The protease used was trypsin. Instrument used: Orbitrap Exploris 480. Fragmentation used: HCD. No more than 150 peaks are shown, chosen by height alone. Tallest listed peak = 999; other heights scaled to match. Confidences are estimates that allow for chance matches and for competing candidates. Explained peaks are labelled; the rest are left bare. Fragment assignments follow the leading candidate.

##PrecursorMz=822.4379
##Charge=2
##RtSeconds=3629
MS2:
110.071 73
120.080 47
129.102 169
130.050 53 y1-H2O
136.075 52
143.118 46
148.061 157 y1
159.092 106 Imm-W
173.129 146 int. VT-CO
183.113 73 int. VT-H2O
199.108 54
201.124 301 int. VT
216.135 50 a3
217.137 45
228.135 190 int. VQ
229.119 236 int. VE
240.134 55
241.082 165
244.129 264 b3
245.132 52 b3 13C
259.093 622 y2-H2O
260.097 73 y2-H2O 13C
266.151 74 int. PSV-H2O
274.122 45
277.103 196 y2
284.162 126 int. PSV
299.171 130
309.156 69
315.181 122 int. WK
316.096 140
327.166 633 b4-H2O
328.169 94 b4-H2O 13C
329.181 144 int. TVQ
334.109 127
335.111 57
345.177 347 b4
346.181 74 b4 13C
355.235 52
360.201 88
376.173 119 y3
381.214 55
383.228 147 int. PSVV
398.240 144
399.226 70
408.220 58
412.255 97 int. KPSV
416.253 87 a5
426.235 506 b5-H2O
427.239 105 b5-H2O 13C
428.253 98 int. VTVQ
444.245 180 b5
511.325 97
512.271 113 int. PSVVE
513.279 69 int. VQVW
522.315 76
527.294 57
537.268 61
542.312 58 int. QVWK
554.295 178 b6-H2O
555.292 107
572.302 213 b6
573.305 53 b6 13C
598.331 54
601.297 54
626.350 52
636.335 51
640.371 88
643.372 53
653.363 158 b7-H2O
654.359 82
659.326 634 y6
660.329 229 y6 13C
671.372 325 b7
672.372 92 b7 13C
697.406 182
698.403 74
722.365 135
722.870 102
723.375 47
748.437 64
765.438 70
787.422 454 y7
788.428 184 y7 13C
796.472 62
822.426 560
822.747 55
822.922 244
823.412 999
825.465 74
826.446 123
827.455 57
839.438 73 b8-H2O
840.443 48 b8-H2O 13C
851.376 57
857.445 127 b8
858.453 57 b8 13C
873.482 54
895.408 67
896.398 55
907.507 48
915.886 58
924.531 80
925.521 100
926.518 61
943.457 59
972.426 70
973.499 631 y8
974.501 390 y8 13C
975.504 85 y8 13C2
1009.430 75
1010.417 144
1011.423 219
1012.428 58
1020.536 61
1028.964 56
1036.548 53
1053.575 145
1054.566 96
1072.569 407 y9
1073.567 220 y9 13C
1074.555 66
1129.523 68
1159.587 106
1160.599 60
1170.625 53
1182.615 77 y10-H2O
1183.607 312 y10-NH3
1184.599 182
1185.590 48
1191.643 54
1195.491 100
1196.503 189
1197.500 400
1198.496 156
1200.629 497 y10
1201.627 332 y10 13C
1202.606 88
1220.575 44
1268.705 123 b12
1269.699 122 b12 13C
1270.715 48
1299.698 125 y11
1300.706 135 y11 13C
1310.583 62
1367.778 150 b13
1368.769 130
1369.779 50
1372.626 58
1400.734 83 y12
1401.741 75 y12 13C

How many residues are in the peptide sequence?
Number of residues: 15.

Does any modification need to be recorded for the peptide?
No.

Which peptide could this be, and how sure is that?
SGVTVQVWKPSVVEE [99%]

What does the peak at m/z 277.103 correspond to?
The peak at m/z 277.103 belongs to y2, i.e. the last 2 residues (EE), charge 1+.

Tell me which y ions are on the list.
y1, y2, y3, y6, y7, y8, y9, y10, y11 and y12.